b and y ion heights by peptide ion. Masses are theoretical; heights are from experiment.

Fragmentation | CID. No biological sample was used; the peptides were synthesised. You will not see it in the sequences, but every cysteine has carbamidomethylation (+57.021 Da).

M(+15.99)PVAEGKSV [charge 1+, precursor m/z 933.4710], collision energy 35
333.213 Th, 88 [y3]; 344.164 Th, 949 [b3]; 390.235 Th, 944 [y4]; 415.201 Th, 1427 [b4]
519.277 Th, 1261 [y5]; 544.244 Th, 5039 [b5]; 590.314 Th, 7051 [y6]; 601.265 Th, 2351 [b6]
689.383 Th, 2693 [y7]; 729.360 Th, 10000 [b7]; 786.436 Th, 591 [y8]; 816.392 Th, 4675 [b8]

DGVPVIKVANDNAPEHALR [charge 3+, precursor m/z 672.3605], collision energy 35
248.653 Th, 99 [y4^2]; 272.124 Th, 416 [b3]; 288.203 Th, 139 [y2]; 313.174 Th, 52 [y5^2]
355.216 Th, 68 [b7^2]; 359.240 Th, 88 [y3]; 361.701 Th, 1019 [y6^2]; 369.177 Th, 87 [b4]
397.219 Th, 287 [y7^2]; 440.269 Th, 208 [b9^2]; 454.241 Th, 666 [y8^2]; 468.245 Th, 268 [b5]
496.299 Th, 363 [y4]; 497.290 Th, 218 [b10^2]; 511.754 Th, 482 [y9^2]; 554.803 Th, 195 [b11^2]
568.776 Th, 234 [y10^2]; 604.294 Th, 351 [y11^2]; 625.342 Th, 245 [y5]; 647.344 Th, 578 [b13^2]
695.870 Th, 71 [b14^2]; 709.424 Th, 15 [b7]; 717.876 Th, 448 [y13^2]; 722.394 Th, 1705 [y6]
760.391 Th, 44 [b15^2]; 774.418 Th, 656 [y14^2]; 793.432 Th, 232 [y7]; 808.493 Th, 120 [b8]
823.952 Th, 393 [y15^2]; 828.921 Th, 72 [b16^2]; 864.439 Th, 495 [b17^2]; 872.479 Th, 10000 [y16^2]
879.530 Th, 450 [b9]; 907.474 Th, 340 [y8]; 920.981 Th, 192 [b18^2]; 950.524 Th, 69 [y18^2]
993.573 Th, 55 [b10]; 1022.501 Th, 330 [y9]; 1108.600 Th, 298 [b11]; 1136.544 Th, 37 [y10]
1207.581 Th, 44 [y11]; 1222.643 Th, 20 [b12]; 1293.680 Th, 99 [b13]; 1306.650 Th, 45 [y12]
1434.745 Th, 15 [y13]

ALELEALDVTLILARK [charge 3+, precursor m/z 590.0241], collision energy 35
185.128 Th, 432 [b2]; 244.171 Th, 11 [y4^2]; 314.171 Th, 400 [b3]; 357.255 Th, 8 [y6^2]
374.251 Th, 8 [y3]; 407.779 Th, 12 [y7^2]; 427.255 Th, 287 [b4]; 457.313 Th, 11 [y8^2]
487.335 Th, 5 [y4]; 514.827 Th, 336 [y9^2]; 556.298 Th, 178 [b5]; 571.369 Th, 601 [y10^2]
600.419 Th, 6 [y5]; 606.887 Th, 1459 [y11^2]; 627.335 Th, 76 [b6]; 671.409 Th, 2612 [y12^2]
713.503 Th, 4 [y6]; 727.951 Th, 4199 [y13^2]; 740.419 Th, 39 [b7]; 792.472 Th, 10000 [y14^2]
811.480 Th, 4 [b15^2]; 814.551 Th, 4 [y7]; 849.014 Th, 103 [y15^2]; 855.446 Th, 3 [b8]
913.619 Th, 9 [y8]; 954.514 Th, 4 [b9]; 1055.562 Th, 4 [b10]; 1168.646 Th, 3 [b11]

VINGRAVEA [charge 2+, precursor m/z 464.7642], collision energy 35
213.160 Th, 2812 [b2]; 219.098 Th, 1104 [y2]; 273.156 Th, 6 [y5^2]; 301.666 Th, 30 [y6^2]
306.185 Th, 56 [b6^2]; 318.166 Th, 225 [y3]; 327.203 Th, 611 [b3]; 355.719 Th, 172 [b7^2]
358.688 Th, 582 [y7^2]; 384.224 Th, 118 [b4]; 389.203 Th, 204 [y4]; 415.230 Th, 732 [y8^2]
420.240 Th, 6201 [b8^2]; 540.325 Th, 246 [b5]; 545.304 Th, 108 [y5]; 602.326 Th, 1080 [y6]
611.362 Th, 388 [b6]; 710.431 Th, 5293 [b7]; 716.369 Th, 10000 [y7]; 829.453 Th, 221 [y8]
839.473 Th, 367 [b8]

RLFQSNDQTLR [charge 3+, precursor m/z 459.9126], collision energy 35
135.600 Th, 29 [b2^2]; 175.119 Th, 2910 [y1]; 195.129 Th, 116 [y3^2]; 209.134 Th, 81 [b3^2]
259.158 Th, 2522 [y4^2]; 270.192 Th, 2108 [b2]; 273.163 Th, 4917 [b4^2]; 288.203 Th, 3281 [y2]
316.672 Th, 6421 [y5^2]; 316.679 Th, 6421 [b5^2]; 373.693 Th, 6377 [y6^2]; 373.701 Th, 6377 [b6^2]
389.251 Th, 10000 [y3]; 417.209 Th, 6689 [y7^2]; 417.261 Th, 6689 [b3]; 431.214 Th, 9165 [b7^2]
481.239 Th, 1088 [y8^2]; 495.244 Th, 4343 [b8^2]; 517.309 Th, 6479 [y4]; 545.319 Th, 8931 [b4]
554.773 Th, 760 [y9^2]; 602.309 Th, 1359 [b10^2]; 611.315 Th, 175 [y10^2]; 632.336 Th, 9946 [y5]
632.352 Th, 9946 [b5]; 746.379 Th, 3804 [y6]; 746.394 Th, 3804 [b6]; 833.411 Th, 1227 [y7]
861.421 Th, 583 [b7]; 1090.528 Th, 21 [b9]

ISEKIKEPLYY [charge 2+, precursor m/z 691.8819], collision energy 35
201.123 Th, 163 [b2]; 286.176 Th, 37 [b5^2]; 330.166 Th, 243 [b3]; 345.145 Th, 3943 [y2]
350.224 Th, 9 [b6^2]; 406.713 Th, 75 [y6^2]; 414.745 Th, 44 [b7^2]; 458.229 Th, 1791 [y3]
458.261 Th, 1791 [b4]; 463.255 Th, 204 [y7^2]; 463.271 Th, 204 [b8^2]; 519.813 Th, 804 [b9^2]
527.303 Th, 608 [y8^2]; 555.281 Th, 3511 [y4]; 571.345 Th, 2932 [b5]; 591.824 Th, 559 [y9^2]
601.345 Th, 10000 [b10^2]; 635.340 Th, 2676 [y10^2]; 684.324 Th, 281 [y5]; 699.440 Th, 616 [b6]
812.419 Th, 3115 [y6]; 828.483 Th, 2703 [b7]; 925.503 Th, 3635 [y7]; 925.535 Th, 3635 [b8]
1038.619 Th, 3479 [b9]; 1053.598 Th, 959 [y8]; 1182.641 Th, 350 [y9]; 1201.683 Th, 501 [b10]
1269.672 Th, 118 [y10]

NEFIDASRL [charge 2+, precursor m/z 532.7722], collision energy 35
244.093 Th, 3706 [b2]; 281.153 Th, 11 [y5^2]; 288.203 Th, 881 [y2]; 337.695 Th, 44 [y6^2]
375.235 Th, 1262 [y3]; 391.161 Th, 6421 [b3]; 411.229 Th, 391 [y7^2]; 446.272 Th, 1294 [y4]
467.225 Th, 10000 [b8^2]; 475.751 Th, 682 [y8^2]; 504.245 Th, 3792 [b4]; 561.299 Th, 6816 [y5]
619.272 Th, 857 [b5]; 674.383 Th, 6348 [y6]; 690.309 Th, 970 [b6]; 777.341 Th, 364 [b7]
821.452 Th, 8345 [y7]; 933.442 Th, 707 [b8]

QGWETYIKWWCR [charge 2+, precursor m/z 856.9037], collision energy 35
335.150 Th, 854 [y2]; 372.167 Th, 446 [b3]; 474.747 Th, 202 [y6^2]; 501.209 Th, 363 [b4]
521.229 Th, 4424 [y3]; 556.279 Th, 175 [y7^2]; 602.257 Th, 268 [b5]; 606.803 Th, 2585 [y8^2]
671.324 Th, 586 [y9^2]; 689.833 Th, 67 [b10^2]; 707.308 Th, 10000 [y4]; 764.364 Th, 2576 [y10^2]
765.320 Th, 500 [b6]; 792.874 Th, 1031 [y11^2]; 835.403 Th, 8335 [y5]; 878.404 Th, 791 [b7]
948.487 Th, 4053 [y6]; 1006.499 Th, 432 [b8]; 1111.551 Th, 2971 [y7]; 1192.579 Th, 662 [b9]
1212.598 Th, 3186 [y8]; 1341.641 Th, 1309 [y9]; 1378.658 Th, 262 [b10]; 1527.720 Th, 400 [y10]
1538.688 Th, 235 [b11]; 1584.742 Th, 7 [y11]

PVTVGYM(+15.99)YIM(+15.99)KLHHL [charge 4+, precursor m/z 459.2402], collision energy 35
132.102 Th, 23 [y1]; 135.084 Th, 10 [y2^2]; 136.078 Th, 988 [y3^3]; 173.773 Th, 23 [y4^3]
197.128 Th, 421 [b2]; 203.614 Th, 29 [y3^2]; 260.156 Th, 126 [y4^2]; 269.161 Th, 427 [y2]
298.176 Th, 233 [b3]; 303.178 Th, 97 [y7^3]; 324.203 Th, 174 [y5^2]; 357.532 Th, 703 [y8^3]
397.245 Th, 1167 [b4]; 397.721 Th, 1167 [y6^2]; 406.544 Th, 3357 [y9^3]; 454.263 Th, 259 [y7^2]
454.266 Th, 259 [b5]; 479.905 Th, 1178 [y11^3]; 512.928 Th, 399 [y12^3]; 519.304 Th, 260 [y4]
535.794 Th, 9434 [y8^2]; 546.611 Th, 1316 [y13^3]; 568.286 Th, 1639 [b14^3]; 579.634 Th, 378 [y14^3]
609.312 Th, 10000 [y9^2]; 617.329 Th, 3318 [b6]; 647.399 Th, 258 [y5]; 658.325 Th, 187 [b11^2]
690.844 Th, 964 [y10^2]; 719.354 Th, 2224 [y11^2]; 764.365 Th, 329 [b7]; 768.889 Th, 172 [y12^2]
783.396 Th, 91 [b13^2]; 794.434 Th, 159 [y6]; 819.413 Th, 47 [y13^2]; 927.428 Th, 100 [b8]
1040.512 Th, 27 [b9]; 1187.547 Th, 25 [b10]

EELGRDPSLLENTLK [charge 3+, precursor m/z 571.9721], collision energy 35
181.126 Th, 9 [y3^2]; 259.092 Th, 327 [b2]; 260.197 Th, 187 [y2]; 302.669 Th, 83 [y5^2]
350.667 Th, 245 [b6^2]; 359.211 Th, 3611 [y6^2]; 361.245 Th, 191 [y3]; 372.177 Th, 83 [b3]
399.193 Th, 38 [b7^2]; 415.753 Th, 2737 [y7^2]; 429.198 Th, 28 [b4]; 442.709 Th, 180 [b8^2]
459.269 Th, 144 [y8^2]; 475.287 Th, 1536 [y4]; 499.251 Th, 839 [b9^2]; 507.795 Th, 1989 [y9^2]
555.793 Th, 603 [b10^2]; 565.309 Th, 106 [y10^2]; 585.299 Th, 20 [b5]; 604.330 Th, 8574 [y5]
620.314 Th, 170 [b11^2]; 643.359 Th, 321 [y11^2]; 671.870 Th, 4478 [y12^2]; 677.336 Th, 78 [b12^2]
700.326 Th, 554 [b6]; 717.414 Th, 10000 [y6]; 727.860 Th, 129 [b13^2]; 728.412 Th, 3699 [y13^2]
784.402 Th, 161 [b14^2]; 792.933 Th, 121 [y14^2]; 797.379 Th, 27 [b7]; 830.498 Th, 2054 [y7]
884.411 Th, 109 [b8]; 917.530 Th, 247 [y8]; 997.495 Th, 145 [b9]; 1014.583 Th, 157 [y9]
1129.610 Th, 14 [y10]; 1353.664 Th, 3 [b12]